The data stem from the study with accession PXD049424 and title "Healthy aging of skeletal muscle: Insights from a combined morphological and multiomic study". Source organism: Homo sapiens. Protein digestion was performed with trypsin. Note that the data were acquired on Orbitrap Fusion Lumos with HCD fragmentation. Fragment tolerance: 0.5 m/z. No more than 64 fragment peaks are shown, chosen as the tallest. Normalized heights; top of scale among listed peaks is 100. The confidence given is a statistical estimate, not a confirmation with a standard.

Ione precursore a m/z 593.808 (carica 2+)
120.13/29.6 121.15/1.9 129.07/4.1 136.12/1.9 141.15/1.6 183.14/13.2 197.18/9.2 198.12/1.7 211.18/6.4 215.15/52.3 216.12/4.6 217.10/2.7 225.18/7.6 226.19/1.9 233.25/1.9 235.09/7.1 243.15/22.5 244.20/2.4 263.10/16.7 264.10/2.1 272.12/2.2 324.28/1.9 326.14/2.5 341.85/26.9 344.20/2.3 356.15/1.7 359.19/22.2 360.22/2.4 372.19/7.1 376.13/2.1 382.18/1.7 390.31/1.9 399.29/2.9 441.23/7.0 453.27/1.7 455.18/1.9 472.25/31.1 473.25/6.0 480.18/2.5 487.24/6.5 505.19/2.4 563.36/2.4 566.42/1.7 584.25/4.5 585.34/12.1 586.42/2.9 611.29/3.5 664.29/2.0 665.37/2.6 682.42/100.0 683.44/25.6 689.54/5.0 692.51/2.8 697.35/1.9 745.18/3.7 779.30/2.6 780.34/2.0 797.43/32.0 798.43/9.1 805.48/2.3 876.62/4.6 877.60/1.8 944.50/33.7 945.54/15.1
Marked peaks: 120.13 imm. F | 215.15 a2 | 225.18 b2-H2O | 243.15 b2 | 272.12 y2 | 341.85 y6++ | 359.19 y3 | 360.22 y3 isotope | 372.19 b3-H2O | 399.29 y7++ | 472.25 y4 | 473.25 y4 isotope | 487.24 b4-H2O | 505.19 b4 | 584.25 b5-H2O | 585.34 y5 | 586.42 y5 isotope | 665.37 y6-NH3 | 682.42 y6 | 683.44 y6 isotope | 697.35 b6-H2O | 797.43 y7 | 798.43 y7 isotope | 944.50 y8 | 945.54 y8 isotope
Possible sequences:
1) ELFDPIISD(-18.01)R	likely
2) ELFDPIIS(-18.01)DR	long shot
The fragments leave the site open.
Source protein: Creatine kinase M-type (CKM, P06732)
Organism: Homo sapiens
Neutral mass: 1185.601 Da